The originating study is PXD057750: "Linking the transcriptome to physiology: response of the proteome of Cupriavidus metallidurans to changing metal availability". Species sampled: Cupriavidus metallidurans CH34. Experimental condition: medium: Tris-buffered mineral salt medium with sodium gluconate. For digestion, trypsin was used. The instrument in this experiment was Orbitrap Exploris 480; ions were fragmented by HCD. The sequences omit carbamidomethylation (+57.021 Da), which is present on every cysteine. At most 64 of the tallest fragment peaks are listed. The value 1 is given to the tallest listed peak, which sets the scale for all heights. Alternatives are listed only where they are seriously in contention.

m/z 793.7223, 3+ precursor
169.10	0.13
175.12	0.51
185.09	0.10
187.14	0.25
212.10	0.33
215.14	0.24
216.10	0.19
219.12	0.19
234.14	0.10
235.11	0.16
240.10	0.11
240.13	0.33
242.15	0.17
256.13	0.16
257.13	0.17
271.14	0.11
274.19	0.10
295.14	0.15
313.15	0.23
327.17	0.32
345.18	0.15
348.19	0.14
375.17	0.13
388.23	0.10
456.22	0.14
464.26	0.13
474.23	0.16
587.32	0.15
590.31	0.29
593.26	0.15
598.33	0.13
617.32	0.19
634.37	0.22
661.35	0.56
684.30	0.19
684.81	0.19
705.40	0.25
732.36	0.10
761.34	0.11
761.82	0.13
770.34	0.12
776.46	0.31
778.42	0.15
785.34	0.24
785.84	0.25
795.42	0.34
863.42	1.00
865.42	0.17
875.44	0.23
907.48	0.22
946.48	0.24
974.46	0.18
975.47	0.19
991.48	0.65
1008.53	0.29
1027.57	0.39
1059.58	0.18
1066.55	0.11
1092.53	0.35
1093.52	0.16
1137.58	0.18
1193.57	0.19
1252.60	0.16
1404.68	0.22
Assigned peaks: y(1) (175.12) | y(2) (274.19) | y(5) (590.31) | y(6) (661.35) | y(8) (863.42) | y(9) (991.48) | y(10) (1092.53) | y(11) (1193.57) | y(13) (1404.68) | b(4) (345.18) | b(9) (975.47) | y(9)-NH3 (974.46) | b(3)-H2O (240.13) | b(4)-H2O (327.17) | b(5)-H2O (474.23) | b(6)-H2O (587.32) | internal ANA (257.13) | internal PNT-H2O (295.14) | internal PNT (313.15) | internal SFI (348.19)
Peptide candidates:
1) ASVSFIQQNPNTTQAMANAMVR	90%
Modifications: none
Molecular formula: C99H163N31O33S2
Cleavages seen: 10 of 21
Source protein: ABC-type transporter, periplasmic component (Rmet_2122, Q1LLH5)
Protein's organism: Cupriavidus metallidurans
Precursor neutral mass: 2378.145 Da
Order not fixed by the main ion series: A1-S4, F5-N9, P10-N11, A15-M16, N18-M20